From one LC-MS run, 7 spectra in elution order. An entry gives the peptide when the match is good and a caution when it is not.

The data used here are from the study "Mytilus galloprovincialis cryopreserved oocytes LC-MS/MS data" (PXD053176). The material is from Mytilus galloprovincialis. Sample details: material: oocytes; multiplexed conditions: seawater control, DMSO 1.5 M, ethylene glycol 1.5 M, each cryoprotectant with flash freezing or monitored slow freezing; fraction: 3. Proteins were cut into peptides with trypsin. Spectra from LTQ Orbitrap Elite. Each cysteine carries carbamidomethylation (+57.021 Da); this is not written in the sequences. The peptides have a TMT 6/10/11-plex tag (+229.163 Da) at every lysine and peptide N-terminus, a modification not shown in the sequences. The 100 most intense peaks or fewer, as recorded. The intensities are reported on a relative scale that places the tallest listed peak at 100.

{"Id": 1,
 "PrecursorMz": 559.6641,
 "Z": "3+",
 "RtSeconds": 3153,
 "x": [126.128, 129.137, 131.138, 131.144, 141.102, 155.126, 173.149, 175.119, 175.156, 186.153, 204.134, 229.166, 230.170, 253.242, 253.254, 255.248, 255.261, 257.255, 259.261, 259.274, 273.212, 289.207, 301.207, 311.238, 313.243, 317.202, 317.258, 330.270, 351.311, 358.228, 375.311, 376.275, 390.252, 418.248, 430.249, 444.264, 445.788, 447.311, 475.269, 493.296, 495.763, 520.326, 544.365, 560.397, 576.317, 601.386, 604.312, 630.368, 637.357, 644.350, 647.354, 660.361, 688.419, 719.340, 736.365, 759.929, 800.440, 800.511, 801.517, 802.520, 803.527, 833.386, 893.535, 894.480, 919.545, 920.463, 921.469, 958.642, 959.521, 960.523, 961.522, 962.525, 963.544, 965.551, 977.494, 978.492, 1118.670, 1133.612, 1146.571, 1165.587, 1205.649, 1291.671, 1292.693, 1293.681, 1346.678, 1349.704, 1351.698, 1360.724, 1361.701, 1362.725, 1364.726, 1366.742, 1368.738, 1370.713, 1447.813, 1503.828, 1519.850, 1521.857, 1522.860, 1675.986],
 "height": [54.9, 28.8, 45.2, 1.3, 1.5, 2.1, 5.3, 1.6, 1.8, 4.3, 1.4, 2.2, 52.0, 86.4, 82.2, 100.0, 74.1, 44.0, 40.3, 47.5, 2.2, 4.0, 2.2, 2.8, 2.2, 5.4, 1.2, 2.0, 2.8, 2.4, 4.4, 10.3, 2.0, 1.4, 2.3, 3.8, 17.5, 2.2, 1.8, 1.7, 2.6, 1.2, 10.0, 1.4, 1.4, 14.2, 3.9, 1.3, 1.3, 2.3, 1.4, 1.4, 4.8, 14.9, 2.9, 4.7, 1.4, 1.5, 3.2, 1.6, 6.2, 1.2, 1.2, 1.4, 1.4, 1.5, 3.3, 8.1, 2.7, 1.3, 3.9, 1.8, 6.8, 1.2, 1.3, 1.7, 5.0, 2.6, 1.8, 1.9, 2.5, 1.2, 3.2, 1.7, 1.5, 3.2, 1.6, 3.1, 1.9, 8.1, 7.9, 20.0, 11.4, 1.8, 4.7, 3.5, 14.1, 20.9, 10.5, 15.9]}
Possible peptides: {"STGEDKGPAK": 0.90}
Calculated monoisotopic mass: 1675.9713 Da | Error: -0.5 ppm | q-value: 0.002 | Protein match: NADH dehydrogenase [ubiquinone] flavoprotein 3, mitochondrial (MGAL_10B008343, A0A8B6FFH0) | Position in protein: 26-35 | Measured neutral mass: 1675.970 Da | Termini: one end was not made by the enzyme
Identified fragments:
  376.275 y1 +K
  447.311 y2 +A
  544.365 y3 +P
  601.386 y4 +G
  958.642 y5 +K
  630.368 y8++ +GED
  317.202 b1 +S
  418.248 b2 +T
  475.269 b3 +G
  604.312 b4 +E
  719.340 b5 +D
  1133.612 b7 +KG
  289.207 a1
  390.252 a2
  576.317 a4
  230.170 tag ion
  126.128 tag reporter
  129.137 tag reporter
  131.138 tag reporter
  131.144 tag reporter

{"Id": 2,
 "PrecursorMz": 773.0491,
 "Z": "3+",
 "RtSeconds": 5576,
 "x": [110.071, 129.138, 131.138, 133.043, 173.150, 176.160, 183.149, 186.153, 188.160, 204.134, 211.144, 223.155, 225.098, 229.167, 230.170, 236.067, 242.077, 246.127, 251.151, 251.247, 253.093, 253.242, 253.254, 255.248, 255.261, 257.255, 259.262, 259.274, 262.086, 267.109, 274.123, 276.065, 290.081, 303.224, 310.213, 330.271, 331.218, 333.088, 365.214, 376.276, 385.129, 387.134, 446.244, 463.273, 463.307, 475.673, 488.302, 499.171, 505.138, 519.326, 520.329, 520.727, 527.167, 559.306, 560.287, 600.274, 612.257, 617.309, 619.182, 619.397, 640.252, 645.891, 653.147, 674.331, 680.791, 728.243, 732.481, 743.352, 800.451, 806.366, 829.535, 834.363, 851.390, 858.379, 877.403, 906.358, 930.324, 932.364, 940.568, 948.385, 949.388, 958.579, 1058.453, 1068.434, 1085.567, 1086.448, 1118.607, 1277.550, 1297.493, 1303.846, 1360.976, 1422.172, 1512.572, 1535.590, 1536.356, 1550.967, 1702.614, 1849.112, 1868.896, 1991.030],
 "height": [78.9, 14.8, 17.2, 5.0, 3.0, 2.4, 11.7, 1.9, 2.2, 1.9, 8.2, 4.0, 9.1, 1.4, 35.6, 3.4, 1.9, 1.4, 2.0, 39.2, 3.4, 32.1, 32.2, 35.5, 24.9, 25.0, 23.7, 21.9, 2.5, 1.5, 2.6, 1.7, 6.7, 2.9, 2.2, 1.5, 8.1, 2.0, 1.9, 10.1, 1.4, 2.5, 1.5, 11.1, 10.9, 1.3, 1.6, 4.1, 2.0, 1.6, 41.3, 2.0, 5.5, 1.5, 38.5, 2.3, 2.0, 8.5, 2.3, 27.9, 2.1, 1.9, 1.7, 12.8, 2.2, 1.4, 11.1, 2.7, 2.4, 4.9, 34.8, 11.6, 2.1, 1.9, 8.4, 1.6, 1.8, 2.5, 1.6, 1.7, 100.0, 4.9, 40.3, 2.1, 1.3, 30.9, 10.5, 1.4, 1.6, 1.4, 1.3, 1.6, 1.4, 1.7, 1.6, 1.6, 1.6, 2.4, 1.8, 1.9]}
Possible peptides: {"TN(deam)NGGCDHICEPLVGSK": 0.65, "TNN(deam)GGCDHICEPLVGSK": 0.35}
These differ only in where the modification sits.
Measured neutral mass: 2316.125 Da
Identified fragments, taking the likeliest candidate:
  376.276 y1 +K
  463.307 y2 +S
  520.329 y3 +G
  619.397 y4 +V
  732.481 y5 +L
  829.535 y6 +P
  958.579 y7 +E
  1118.607 y8 +C
  331.218 b1 +T
  446.244 b2 +N(deam)
  560.287 b3 +N
  617.309 b4 +G
  674.331 b5 +G
  834.363 b6 +C
  949.388 b7 +D
  1086.448 b8 +H
  600.274 b9++ +I
  223.155 y2-H2O++
  940.568 y7-H2O
  932.364 b7-NH3
  1068.434 b8-H2O
  303.224 a1
  806.366 a6
  1058.453 a8
  183.149 internal-PL-CO
  211.144 internal-PL
  225.098 internal-DH-CO
  246.127 internal-IC-CO
  251.151 internal-HI
  253.093 internal-DH
  262.086 internal-CE-CO
  274.123 internal-IC
  276.065 internal-CD
  290.081 internal-CE
  310.213 internal-PLV
  333.088 internal-GCD
  387.134 internal-CEP
  110.071 imm H
  133.043 imm C(cam)
  230.170 tag ion
  129.138 tag reporter
  131.138 tag reporter

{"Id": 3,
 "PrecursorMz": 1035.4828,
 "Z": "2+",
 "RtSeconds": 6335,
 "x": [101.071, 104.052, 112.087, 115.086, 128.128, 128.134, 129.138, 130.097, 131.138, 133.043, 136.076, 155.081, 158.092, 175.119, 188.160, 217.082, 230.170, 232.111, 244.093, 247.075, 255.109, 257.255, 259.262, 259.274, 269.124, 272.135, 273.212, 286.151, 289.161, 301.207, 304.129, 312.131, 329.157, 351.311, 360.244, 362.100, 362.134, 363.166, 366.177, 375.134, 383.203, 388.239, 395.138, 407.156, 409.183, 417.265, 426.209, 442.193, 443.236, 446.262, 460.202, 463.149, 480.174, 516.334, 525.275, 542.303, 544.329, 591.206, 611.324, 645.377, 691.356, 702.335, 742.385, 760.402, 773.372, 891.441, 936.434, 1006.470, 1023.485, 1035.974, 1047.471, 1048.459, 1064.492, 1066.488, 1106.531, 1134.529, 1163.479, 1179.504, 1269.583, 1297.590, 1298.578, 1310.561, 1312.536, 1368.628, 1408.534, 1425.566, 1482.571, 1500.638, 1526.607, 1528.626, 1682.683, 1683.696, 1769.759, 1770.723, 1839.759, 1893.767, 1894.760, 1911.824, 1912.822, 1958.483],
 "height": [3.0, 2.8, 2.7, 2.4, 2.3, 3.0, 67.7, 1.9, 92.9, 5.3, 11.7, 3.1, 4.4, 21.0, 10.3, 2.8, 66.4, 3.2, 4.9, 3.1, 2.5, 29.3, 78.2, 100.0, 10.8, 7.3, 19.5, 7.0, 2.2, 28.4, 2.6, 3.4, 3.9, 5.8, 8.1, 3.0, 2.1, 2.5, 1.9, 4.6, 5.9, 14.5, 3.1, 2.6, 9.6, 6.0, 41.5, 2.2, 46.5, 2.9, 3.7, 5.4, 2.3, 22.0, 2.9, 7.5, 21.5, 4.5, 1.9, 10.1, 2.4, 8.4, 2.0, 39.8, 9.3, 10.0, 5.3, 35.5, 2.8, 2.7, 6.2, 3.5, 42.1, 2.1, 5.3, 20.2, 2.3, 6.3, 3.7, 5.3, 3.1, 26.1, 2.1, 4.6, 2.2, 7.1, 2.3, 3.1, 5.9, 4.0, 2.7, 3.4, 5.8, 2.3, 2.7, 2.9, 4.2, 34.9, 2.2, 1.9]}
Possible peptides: {"ASGVTDMDQYACVPGNR": 0.75, "none of these": 0.25}
Measured neutral mass: 2068.951 Da
Identified fragments:
  175.119 y1 +R
  289.161 y2 +N
  443.236 y4 +PG
  542.303 y5 +V
  702.335 y6 +C
  773.372 y7 +A
  936.434 y8 +Y
  1064.492 y9 +Q
  1310.561 y11 +MD
  1769.759 y16
  301.207 b1 +A
  388.239 b2 +S
  544.329 b4 +GV
  645.377 b5 +T
  760.402 b6 +D
  891.441 b7 +M
  1006.470 b8 +D
  1134.529 b9 +Q
  1297.590 b10 +Y
  1368.628 b11 +A
  158.092 y1-NH3
  272.135 y2-NH3
  329.157 y3-NH3
  426.209 y4-NH3
  525.275 y5-NH3
  1047.471 y9-NH3
  742.385 b6-H2O
  273.212 a1
  360.244 a2
  417.265 a3
  516.334 a4
  1106.531 a9
  155.081 internal-PG
  217.082 internal-TD
  244.093 internal-DQ
  247.075 internal-DM
  269.124 internal-PGN
  362.100 internal-DMD
  363.166 internal-QYA
  375.134 internal-MDQ
  395.138 internal-YAC
  407.156 internal-DQY
  463.149 internal-TDMD
  101.071 imm Q
  104.052 imm M
  112.087 imm R-NH3
  133.043 imm C(cam)
  136.076 imm Y
  230.170 tag ion
  128.128 tag reporter
  128.134 tag reporter
  129.138 tag reporter
  131.138 tag reporter

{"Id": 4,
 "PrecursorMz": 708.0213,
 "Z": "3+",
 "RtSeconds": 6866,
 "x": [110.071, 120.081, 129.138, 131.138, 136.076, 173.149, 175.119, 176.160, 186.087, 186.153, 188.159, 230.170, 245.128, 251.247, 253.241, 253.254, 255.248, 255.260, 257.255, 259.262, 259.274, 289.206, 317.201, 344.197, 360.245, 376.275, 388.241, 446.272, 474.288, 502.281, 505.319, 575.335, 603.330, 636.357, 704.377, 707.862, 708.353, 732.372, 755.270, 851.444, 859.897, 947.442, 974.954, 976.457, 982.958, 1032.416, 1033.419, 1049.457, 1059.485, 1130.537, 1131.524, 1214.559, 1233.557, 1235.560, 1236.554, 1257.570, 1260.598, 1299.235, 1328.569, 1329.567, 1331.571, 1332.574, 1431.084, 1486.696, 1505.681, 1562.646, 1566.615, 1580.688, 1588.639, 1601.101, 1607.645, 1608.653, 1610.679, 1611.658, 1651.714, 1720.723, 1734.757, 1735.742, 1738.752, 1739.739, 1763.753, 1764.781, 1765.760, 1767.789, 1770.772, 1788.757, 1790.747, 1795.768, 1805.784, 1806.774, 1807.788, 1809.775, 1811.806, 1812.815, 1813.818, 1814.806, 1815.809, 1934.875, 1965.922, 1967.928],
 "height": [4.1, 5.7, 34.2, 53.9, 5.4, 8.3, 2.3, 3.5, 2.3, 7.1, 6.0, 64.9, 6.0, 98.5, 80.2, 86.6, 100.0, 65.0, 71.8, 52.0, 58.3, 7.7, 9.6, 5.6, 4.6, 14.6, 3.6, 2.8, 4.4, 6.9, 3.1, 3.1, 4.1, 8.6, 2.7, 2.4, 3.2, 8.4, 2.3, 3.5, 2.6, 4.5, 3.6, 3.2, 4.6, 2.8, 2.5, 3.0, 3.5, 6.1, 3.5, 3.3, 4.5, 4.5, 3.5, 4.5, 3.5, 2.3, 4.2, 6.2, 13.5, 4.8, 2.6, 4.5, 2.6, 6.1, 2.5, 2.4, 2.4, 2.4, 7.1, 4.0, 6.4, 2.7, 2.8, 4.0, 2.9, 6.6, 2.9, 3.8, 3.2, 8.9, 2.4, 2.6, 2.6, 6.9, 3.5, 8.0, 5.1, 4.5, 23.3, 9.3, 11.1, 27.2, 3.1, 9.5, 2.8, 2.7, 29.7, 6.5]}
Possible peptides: {"SANTEFIATANDMEK plus a sodium ion in place of a proton (+21.982 Da), site not determined": 0.40, "none of these": 0.60}
Measured neutral mass: 2121.042 Da
Identified fragments:
  376.275 y1 +K
  505.319 y2 +E
  636.357 y3 +M
  1059.485 y7
  1130.537 y8 +A
  317.201 b1 +S
  388.241 b2 +A
  502.281 b3 +N
  603.330 b4 +T
  732.372 b5 +E
  1486.696 b12
  289.206 a1
  360.245 a2
  474.288 a3
  575.335 a4
  704.377 a5
  120.081 imm F
  230.170 tag ion
  129.138 tag reporter
  131.138 tag reporter

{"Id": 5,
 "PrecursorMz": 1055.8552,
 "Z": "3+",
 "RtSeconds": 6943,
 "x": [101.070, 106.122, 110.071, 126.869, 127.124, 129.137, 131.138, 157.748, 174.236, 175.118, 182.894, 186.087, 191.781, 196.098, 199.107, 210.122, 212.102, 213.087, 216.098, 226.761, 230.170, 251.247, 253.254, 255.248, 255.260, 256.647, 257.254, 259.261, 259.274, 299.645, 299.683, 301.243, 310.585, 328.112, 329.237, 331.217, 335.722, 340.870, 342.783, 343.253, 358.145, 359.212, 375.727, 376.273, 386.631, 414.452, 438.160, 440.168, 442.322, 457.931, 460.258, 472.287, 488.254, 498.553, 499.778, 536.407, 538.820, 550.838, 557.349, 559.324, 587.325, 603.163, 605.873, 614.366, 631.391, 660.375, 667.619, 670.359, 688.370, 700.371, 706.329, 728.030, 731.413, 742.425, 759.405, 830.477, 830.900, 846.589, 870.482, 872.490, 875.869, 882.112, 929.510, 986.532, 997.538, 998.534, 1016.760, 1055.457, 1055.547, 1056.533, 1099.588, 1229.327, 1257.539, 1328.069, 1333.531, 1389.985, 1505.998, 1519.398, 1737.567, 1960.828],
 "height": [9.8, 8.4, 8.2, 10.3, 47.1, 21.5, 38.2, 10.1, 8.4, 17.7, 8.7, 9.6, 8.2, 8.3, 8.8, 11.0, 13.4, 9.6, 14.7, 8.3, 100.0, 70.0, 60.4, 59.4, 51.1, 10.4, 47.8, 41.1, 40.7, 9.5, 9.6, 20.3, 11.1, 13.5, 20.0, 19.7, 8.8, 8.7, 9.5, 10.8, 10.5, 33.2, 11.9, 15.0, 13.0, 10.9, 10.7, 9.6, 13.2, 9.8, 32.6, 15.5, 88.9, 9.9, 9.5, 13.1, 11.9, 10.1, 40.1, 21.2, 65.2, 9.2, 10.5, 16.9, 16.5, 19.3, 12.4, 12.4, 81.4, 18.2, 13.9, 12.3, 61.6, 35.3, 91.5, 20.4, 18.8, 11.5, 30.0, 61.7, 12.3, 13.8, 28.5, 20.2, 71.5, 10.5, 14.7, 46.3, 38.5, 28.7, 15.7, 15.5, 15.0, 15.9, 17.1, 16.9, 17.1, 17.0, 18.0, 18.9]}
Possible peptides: {"VIN(deam)GQQQTIDSSSSN(deam)YNTPTVNNPSLR": 0.45, "VIN(deam)GQQQTIDSSSSNYN(deam)TPTVNNPSLR": 0.40, "none of these": 0.15}
These differ only in where the modification sits.
Protein match: Hemicentin (MGAL_10B047027, A0A8B6FU41) | Position in protein: 877-903 | Measured neutral mass: 3164.544 Da
Identified fragments, taking the likeliest candidate:
  175.118 y1 +R
  472.287 y4 +PSL
  700.371 y6 +NN
  997.538 y9 +PTV
  329.237 b1 +V
  442.322 b2 +I
  557.349 b3 +N(deam)
  614.366 b4 +G
  742.425 b5 +Q
  870.482 b6 +Q
  1099.588 b8 +QT
  301.243 a1
  101.070 imm Q
  230.170 tag ion
  127.124 tag reporter
  129.137 tag reporter
  131.138 tag reporter
  998.534 y9 M+1

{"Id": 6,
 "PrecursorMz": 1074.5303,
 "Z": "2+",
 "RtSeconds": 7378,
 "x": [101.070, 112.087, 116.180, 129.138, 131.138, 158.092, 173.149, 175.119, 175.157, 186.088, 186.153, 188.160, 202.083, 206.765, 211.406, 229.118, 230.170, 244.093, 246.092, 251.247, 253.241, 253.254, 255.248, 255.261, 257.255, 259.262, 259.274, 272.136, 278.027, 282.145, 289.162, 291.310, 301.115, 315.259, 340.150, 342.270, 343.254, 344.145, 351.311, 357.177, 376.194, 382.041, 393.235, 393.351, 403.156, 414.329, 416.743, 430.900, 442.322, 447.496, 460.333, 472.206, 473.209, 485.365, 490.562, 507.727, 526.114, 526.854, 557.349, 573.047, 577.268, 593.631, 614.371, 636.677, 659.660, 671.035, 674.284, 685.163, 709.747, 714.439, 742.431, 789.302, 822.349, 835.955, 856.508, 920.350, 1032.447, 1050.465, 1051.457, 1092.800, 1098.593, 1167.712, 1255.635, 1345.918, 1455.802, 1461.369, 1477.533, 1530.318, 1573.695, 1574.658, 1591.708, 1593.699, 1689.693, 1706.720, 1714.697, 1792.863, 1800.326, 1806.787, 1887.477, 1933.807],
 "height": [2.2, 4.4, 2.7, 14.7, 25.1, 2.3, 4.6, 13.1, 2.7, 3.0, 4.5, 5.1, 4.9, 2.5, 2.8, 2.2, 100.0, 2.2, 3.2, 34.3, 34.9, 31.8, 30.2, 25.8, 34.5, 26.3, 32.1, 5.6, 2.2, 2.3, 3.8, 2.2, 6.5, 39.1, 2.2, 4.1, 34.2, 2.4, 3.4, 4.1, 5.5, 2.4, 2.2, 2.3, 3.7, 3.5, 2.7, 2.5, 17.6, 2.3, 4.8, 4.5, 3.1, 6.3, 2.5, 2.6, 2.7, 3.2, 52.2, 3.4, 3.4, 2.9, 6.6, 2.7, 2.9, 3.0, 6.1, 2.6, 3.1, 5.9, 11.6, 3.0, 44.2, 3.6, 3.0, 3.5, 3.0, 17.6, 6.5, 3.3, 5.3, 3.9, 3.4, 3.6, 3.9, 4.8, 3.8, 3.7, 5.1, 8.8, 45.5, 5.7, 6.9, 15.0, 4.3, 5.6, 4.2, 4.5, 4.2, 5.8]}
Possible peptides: {"IVN(deam)GQLQDIDMNSNSNR": 0.99}
Calculated monoisotopic mass: 2147.0480 Da | Error: -0.9 ppm | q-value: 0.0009 | Protein match: Hemicentin (MGAL_10B047027, A0A8B6FU41) | Position in protein: 573-589 | Measured neutral mass: 2147.046 Da
Identified fragments:
  175.119 y1 +R
  289.162 y2 +N
  376.194 y3 +S
  577.268 y5 +SN
  822.349 y7 +MN
  1050.465 y9 +ID
  1591.708 y14
  1706.720 y15 +N(deam)
  343.254 b1 +I
  442.322 b2 +V
  557.349 b3 +N(deam)
  614.371 b4 +G
  742.431 b5 +Q
  1098.593 b8 +LQD
  158.092 y1-NH3
  272.136 y2-NH3
  674.284 y6-NH3
  920.350 y8-NH3
  1032.447 y9-H2O
  1573.695 y14-H2O
  1689.693 y15-NH3
  315.259 a1
  414.329 a2
  714.439 a5
  301.115 internal-N(deam)GQ
  344.145 internal-DID
  357.177 internal-LQD
  403.156 internal-NSNS
  472.206 internal-QDID
  101.070 imm Q
  112.087 imm R-NH3
  230.170 tag ion
  129.138 tag reporter
  131.138 tag reporter

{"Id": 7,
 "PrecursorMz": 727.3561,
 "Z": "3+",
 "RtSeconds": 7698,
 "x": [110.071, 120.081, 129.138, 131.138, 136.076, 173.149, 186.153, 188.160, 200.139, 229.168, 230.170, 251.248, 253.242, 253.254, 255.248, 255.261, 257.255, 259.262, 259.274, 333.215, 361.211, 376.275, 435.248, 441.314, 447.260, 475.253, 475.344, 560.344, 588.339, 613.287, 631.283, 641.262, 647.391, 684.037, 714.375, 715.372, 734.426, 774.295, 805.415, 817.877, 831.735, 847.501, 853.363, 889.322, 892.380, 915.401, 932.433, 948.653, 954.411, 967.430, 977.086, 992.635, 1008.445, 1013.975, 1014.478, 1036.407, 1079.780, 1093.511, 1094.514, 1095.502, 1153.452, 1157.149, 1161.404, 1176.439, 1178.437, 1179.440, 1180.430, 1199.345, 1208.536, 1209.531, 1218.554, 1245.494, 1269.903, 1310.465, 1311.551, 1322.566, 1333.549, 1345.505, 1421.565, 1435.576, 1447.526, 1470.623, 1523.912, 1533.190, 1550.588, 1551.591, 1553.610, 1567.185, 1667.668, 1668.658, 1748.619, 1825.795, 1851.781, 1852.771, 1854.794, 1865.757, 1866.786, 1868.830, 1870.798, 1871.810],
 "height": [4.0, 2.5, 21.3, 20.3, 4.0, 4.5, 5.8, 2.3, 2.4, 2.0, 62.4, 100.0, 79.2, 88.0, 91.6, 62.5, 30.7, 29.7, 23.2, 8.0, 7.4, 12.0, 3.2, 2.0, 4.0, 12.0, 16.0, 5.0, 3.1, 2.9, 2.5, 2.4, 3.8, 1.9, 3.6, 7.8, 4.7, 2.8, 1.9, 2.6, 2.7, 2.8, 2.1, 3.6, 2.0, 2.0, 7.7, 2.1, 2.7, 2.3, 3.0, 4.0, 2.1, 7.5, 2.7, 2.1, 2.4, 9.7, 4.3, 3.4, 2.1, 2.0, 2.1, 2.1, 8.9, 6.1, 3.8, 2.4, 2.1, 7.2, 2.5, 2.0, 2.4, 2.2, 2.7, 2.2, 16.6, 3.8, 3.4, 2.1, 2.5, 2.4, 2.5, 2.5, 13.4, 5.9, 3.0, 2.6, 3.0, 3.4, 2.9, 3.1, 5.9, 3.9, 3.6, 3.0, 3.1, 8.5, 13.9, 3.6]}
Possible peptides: {"MNINDDYTDISGDVK, carrying a sodium ion in place of a proton (+21.982 Da) at an undetermined site": 0.40, "none of these": 0.60}
Measured neutral mass: 2179.046 Da
Identified fragments:
  376.275 y1 +K
  475.344 y2 +V
  647.391 y4 +GD
  734.426 y5 +S
  847.501 y6 +I
  361.211 b1 +M
  475.253 b2 +N
  588.339 b3 +I
  954.411 b6 +ND(na)D
  1333.549 b9 +YTD
  333.215 a1
  447.260 a2
  560.344 a3
  136.076 imm Y
  230.170 tag ion
  129.138 tag reporter
  131.138 tag reporter